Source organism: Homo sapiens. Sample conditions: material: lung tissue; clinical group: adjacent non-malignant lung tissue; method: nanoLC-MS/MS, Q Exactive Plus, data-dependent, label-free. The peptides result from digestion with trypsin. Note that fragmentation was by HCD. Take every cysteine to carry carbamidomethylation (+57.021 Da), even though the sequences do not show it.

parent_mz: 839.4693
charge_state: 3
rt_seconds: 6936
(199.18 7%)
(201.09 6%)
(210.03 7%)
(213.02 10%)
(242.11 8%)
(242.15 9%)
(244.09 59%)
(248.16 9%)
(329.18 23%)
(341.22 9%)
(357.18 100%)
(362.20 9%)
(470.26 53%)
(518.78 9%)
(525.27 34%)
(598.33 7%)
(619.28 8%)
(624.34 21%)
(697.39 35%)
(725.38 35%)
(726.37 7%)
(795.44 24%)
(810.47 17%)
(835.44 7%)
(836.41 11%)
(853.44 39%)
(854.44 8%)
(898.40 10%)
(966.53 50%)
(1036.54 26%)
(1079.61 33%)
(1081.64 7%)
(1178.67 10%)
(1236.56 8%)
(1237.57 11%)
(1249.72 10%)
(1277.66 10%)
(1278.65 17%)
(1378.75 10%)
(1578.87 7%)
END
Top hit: [Carbamyl]-AELLQVLQSLEAVLIQTVYNTK (prob. 0.99)
Modifications: carbamylation on the N-terminus; Theoretical neutral mass: 2515.3898 Da; Mass error: -1.5 ppm; Source protein: Basement membrane-specific heparan sulfate proteoglycan core protein (HSPG2, P98160); Location: 680-701; Precursor neutral mass: 2515.386 Da
Identified fragments:
m/z 201.09: internal EA
m/z 242.15: internal LQ
m/z 244.09: b2
m/z 248.16: y2
m/z 329.18: a3
m/z 341.22: internal LQV
m/z 357.18: b3
m/z 362.20: y3
m/z 470.26: b4
m/z 525.27: y4
m/z 598.33: b5
m/z 624.34: y5
m/z 697.39: b6
m/z 725.38: y6
m/z 810.47: b7
m/z 835.44: y7-H2O
m/z 836.41: y7-NH3
m/z 853.44: y7
m/z 966.53: y8
m/z 1079.61: y9
m/z 1178.67: y10
m/z 1249.72: y11
m/z 1378.75: y12
m/z 1578.87: y14